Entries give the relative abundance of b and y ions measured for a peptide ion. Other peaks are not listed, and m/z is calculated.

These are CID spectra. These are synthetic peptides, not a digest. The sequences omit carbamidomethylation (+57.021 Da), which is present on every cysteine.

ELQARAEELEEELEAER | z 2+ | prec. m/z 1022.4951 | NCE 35
304.162/9 (y2+)
371.193/13 (b3+)
375.199/197 (y3+)
442.230/15 (b4+)
464.230/9 (b8++)
504.241/52 (y4+)
585.293/18 (b10++)
598.331/124 (b5+)
617.325/336 (y5+)
649.815/30 (b11++)
669.368/70 (b6+)
714.336/20 (b12++)
746.368/325 (y6+)
770.878/69 (b13++)
798.410/295 (b7+)
801.884/39 (y13++)
837.402/69 (y14++)
870.918/8 (b15++)
875.411/424 (y7+)
927.453/366 (b8+)
935.439/3 (b16++)
957.974/1000 (y16++)
1004.453/367 (y8+)
1040.537/127 (b9+)
1117.537/477 (y9+)
1169.580/346 (b10+)
1246.580/428 (y10+)
1298.622/301 (b11+)
1375.622/132 (y11+)
1427.665/327 (b12+)
1446.659/389 (y12+)
1540.749/85 (b13+)
1602.761/3 (y13+)
1669.792/238 (b14+)
1673.798/1 (y14+)
1740.829/67 (b15+)
1869.871/220 (b16+)

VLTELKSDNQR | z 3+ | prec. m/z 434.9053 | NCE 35
175.119/2 (y1+)
213.160/141 (b2+)
303.178/1 (y2+)
310.143/4 (y5++)
314.207/9 (b3+)
342.718/7 (b6++)
374.191/9 (y6++)
386.234/2 (b7++)
417.220/15 (y3+)
430.733/11 (y7++)
443.250/2 (b4+)
495.254/40 (y8++)
500.769/1 (b9++)
532.247/3 (y4+)
545.778/1000 (y9++)
556.334/2 (b5+)
602.320/72 (y10++)
619.279/12 (y5+)
684.429/2 (b6+)
747.374/1 (y6+)
771.461/1 (b7+)
860.458/1 (y7+)
886.488/1 (b8+)

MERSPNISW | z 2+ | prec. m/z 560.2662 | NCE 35
205.097/302 (y1+)
261.090/249 (b2+)
292.129/640 (y2+)
301.142/18 (b5++)
358.163/13 (b6++)
405.213/25 (y3+)
414.705/76 (b7++)
417.191/47 (b3+)
430.225/15 (y7++)
458.221/496 (b8++)
494.746/47 (y8++)
504.223/54 (b4+)
519.256/29 (y4+)
601.276/7 (b5+)
616.309/59 (y5+)
703.341/34 (y6+)
715.319/69 (b6+)
828.403/1000 (b7+)
859.442/309 (y7+)
915.435/623 (b8+)
988.485/42 (y8+)

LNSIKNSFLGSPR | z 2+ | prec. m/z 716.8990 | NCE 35
228.134/53 (b2+)
272.172/73 (y2+)
315.166/149 (b3+)
359.204/74 (y3+)
379.214/2 (b7++)
382.208/80 (y7++)
416.225/240 (y4+)
428.250/31 (b4+)
439.230/7 (y8++)
503.277/130 (y9++)
509.290/23 (b9++)
529.309/160 (y5+)
556.345/25 (b5+)
559.819/83 (y10++)
581.317/12 (b11++)
603.336/366 (y11++)
660.357/238 (y12++)
670.388/84 (b6+)
676.378/201 (y6+)
757.420/39 (b7+)
763.410/309 (y7+)
877.453/1000 (y8+)
904.489/57 (b8+)
1005.548/662 (y9+)
1017.573/96 (b9+)
1074.594/42 (b10+)
1118.632/112 (y10+)
1161.626/50 (b11+)
1205.664/106 (y11+)
1258.679/16 (b12+)
1319.707/2 (y12+)

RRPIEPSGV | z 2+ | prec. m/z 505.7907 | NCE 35
175.108/64 (y2+)
262.140/143 (y3+)
262.177/143 (b4++)
313.210/579 (b2+)
326.698/986 (b5++)
359.193/741 (y4+)
375.224/112 (b6++)
410.262/176 (b3+)
418.741/679 (b7++)
427.740/285 (y8++)
447.251/1000 (b8++)
488.235/606 (y5+)
523.346/84 (b4+)
601.319/11 (y6+)
652.389/492 (b5+)
698.372/234 (y7+)
749.442/14 (b6+)
836.474/13 (b7+)
854.473/52 (y8+)
893.495/20 (b8+)

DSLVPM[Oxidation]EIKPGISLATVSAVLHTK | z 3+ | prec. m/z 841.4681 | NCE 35
248.160/1 (y2+)
299.190/7 (y5++)
316.150/49 (b3+)
378.224/1 (y7++)
385.219/11 (y3+)
415.219/38 (b4+)
427.758/4 (y8++)
478.282/7 (y9++)
498.303/19 (y4+)
512.271/9 (b5+)
515.268/2 (b9++)
563.794/9 (b10++)
570.343/10 (y11++)
592.305/3 (b11++)
597.372/28 (y5+)
648.847/5 (b12++)
659.307/9 (b6+)
668.409/49 (y6+)
670.401/28 (y13++)
692.363/11 (b13++)
698.912/12 (y14++)
747.438/31 (y15++)
748.905/13 (b14++)
755.441/92 (y7+)
784.424/27 (b15++)
788.349/19 (b7+)
811.485/47 (y16++)
854.509/26 (y8+)
868.027/15 (y17++)
884.482/24 (b17++)
901.434/19 (b8+)
927.998/14 (b18++)
932.549/22 (y18++)
955.557/65 (y9+)
963.516/14 (b19++)
1006.066/26 (y19++)
1026.594/45 (y10+)
1029.529/18 (b9+)
1054.593/1000 (y20++)
1069.593/16 (b21++)
1104.127/25 (y21++)
1126.581/18 (b10+)
1138.122/37 (b22++)
1139.678/58 (y11+)
1160.669/5 (y22++)
1183.603/4 (b11+)
1188.646/35 (b23++)
1226.710/10 (y12+)
1296.687/2 (b12+)
1339.794/3 (y13+)
1383.719/4 (b13+)
1396.816/3 (y14+)
1493.869/10 (y15+)
1496.803/2 (b14+)
1567.840/1 (b15+)
1621.964/2 (y16+)
1735.048/1 (y17+)
1864.090/1 (y18+)

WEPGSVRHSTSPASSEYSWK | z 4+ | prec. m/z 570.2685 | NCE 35
167.100/5 (y2++)
210.616/2 (y3++)
292.147/39 (y4++)
316.129/310 (b2+)
317.159/57 (b8+++)
333.192/47 (y2+)
346.170/1 (b9+++)
356.669/10 (y5++)
379.853/4 (b10+++)
400.185/138 (y6++)
406.706/6 (b7++)
408.863/53 (b11+++)
413.182/10 (b3+)
420.224/123 (y3+)
441.214/31 (b12+++)
443.701/211 (y7++)
464.893/572 (b13+++)
470.203/8 (b4+)
475.236/35 (b8++)
479.219/19 (y8++)
489.556/11 (y13+++)
493.904/244 (b14+++)
518.752/92 (b9++)
522.915/47 (b15+++)
541.590/13 (y14+++)
557.235/504 (b5+)
583.287/417 (y4+)
603.624/94 (y16+++)
612.791/185 (b11++)
621.786/9 (y11++)
622.631/24 (y17+++)
649.294/1000 (b18+++)
661.318/6 (b12++)
665.302/130 (y12++)
696.836/393 (b13++)
697.996/144 (y19+++)
712.330/192 (y5+)
740.352/207 (b14++)
783.868/68 (b15++)
799.362/147 (y6+)
812.405/10 (b7+)
848.390/140 (b16++)
861.416/3 (y15++)
886.394/194 (y7+)
929.921/8 (b17++)
933.442/3 (y17++)
949.464/3 (b8+)
957.431/26 (y8+)
973.437/12 (b18++)
1036.496/7 (b9+)
1054.484/9 (y9+)
1137.544/1 (b10+)
1141.516/3 (y10+)
1224.576/1 (b11+)
1242.564/1 (y11+)